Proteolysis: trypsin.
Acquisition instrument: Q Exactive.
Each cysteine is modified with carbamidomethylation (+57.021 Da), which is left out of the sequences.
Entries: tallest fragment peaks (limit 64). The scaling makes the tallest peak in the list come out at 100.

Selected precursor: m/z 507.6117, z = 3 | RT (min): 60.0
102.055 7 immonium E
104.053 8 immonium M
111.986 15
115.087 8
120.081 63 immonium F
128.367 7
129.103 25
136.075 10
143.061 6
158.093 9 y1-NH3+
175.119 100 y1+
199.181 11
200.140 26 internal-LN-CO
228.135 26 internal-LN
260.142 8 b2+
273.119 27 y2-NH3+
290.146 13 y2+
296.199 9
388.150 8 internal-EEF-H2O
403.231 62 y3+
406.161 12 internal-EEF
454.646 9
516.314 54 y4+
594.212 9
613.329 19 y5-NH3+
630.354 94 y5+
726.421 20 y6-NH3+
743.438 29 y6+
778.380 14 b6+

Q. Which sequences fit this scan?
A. MKEEFILNLIDR
Reliability: 98%

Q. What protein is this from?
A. Biotin carboxyl carrier protein of acetyl-CoA carboxylase (accB, S6A4K0, Treponema pedis), residues 1 to 12.

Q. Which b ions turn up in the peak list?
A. b2 and b6.

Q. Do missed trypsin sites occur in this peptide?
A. 1, on the C-terminal side of K2.